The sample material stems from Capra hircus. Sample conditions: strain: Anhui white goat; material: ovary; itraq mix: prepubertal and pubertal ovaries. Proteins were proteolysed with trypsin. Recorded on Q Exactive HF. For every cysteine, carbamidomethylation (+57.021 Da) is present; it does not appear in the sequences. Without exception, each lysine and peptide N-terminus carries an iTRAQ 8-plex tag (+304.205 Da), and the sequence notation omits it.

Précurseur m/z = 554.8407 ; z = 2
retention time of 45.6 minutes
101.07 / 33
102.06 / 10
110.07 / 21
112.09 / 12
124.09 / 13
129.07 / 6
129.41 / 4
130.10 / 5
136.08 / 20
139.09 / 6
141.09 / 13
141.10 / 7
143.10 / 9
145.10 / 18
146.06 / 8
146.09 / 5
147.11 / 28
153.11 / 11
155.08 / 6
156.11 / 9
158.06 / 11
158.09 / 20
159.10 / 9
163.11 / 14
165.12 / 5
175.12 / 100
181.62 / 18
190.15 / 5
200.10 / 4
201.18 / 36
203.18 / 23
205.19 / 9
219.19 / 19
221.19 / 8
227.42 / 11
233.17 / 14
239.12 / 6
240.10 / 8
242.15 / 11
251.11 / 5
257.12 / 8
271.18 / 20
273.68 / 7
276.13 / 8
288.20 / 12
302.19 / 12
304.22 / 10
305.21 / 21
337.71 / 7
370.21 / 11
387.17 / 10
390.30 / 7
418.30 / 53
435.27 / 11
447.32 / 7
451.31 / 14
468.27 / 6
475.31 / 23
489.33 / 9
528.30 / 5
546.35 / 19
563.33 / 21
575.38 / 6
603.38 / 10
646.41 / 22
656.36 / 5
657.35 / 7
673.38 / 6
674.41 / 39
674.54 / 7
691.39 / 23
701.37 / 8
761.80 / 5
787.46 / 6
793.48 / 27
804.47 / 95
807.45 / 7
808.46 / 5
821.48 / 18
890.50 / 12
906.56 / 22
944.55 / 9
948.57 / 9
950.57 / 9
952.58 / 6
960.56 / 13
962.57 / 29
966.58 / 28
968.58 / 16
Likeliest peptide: LGAQFLR
ID confidence: high
Modified residues: only the fixed ones; Theoretical neutral mass: 1107.6707 Da
Assigned peaks: 175.12 -> y1, 418.30 -> b1, 674.41 -> b4, 101.07 -> imm(Q), 793.48 -> a5, 691.39 -> y6, 475.31 -> b2, 563.33 -> y4, 271.18 -> y2-NH3, 158.09 -> y1-NH3, 546.35 -> b3, 821.48 -> b5, 288.20 -> y2, 112.09 -> imm(R-NH3), 435.27 -> y3, 257.12 -> int. GAQ, 447.32 -> a2, 390.30 -> a1